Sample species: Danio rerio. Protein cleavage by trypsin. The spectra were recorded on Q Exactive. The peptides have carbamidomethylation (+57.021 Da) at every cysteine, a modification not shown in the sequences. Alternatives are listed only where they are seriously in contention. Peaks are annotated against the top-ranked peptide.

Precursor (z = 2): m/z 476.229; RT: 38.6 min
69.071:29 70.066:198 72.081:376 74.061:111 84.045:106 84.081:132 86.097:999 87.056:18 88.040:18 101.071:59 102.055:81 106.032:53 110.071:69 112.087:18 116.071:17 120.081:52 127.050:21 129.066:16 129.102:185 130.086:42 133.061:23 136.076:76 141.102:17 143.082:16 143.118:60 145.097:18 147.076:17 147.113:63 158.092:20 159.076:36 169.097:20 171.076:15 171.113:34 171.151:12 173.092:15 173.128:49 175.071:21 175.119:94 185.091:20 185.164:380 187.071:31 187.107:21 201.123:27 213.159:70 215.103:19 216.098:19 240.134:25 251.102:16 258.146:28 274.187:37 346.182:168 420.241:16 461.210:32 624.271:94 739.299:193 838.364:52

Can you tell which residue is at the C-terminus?
Arginine (R)

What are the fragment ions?
175.119 [y1 +R]; 346.182 [y3 +GN]; 461.210 [y4 +D]; 624.271 [y5 +Y]; 739.299 [y6 +D]; 838.364 [y7 +V]; 213.159 [b2 +IV]; 158.092 [y1-NH3]; 185.164 [a2]; 187.107 [int VD-CO]; 215.103 [int VD]; 72.081 [V immonium]; 86.097 [L/I immonium]; 87.056 [N immonium]; 88.040 [D immonium]; 112.087 [R-NH3 immonium]; 136.076 [Y immonium]

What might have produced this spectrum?
IVDYDGNR, 99%

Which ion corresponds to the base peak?
m/z 86.097 is labelled L/I immonium, which refers to the immonium ion of leucine or isoleucine.

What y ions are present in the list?
y1, y3, y4, y5, y6 and y7.

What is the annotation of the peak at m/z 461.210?
It is y4 at m/z 461.210: the last 4 residues (DGNR), charge 1+.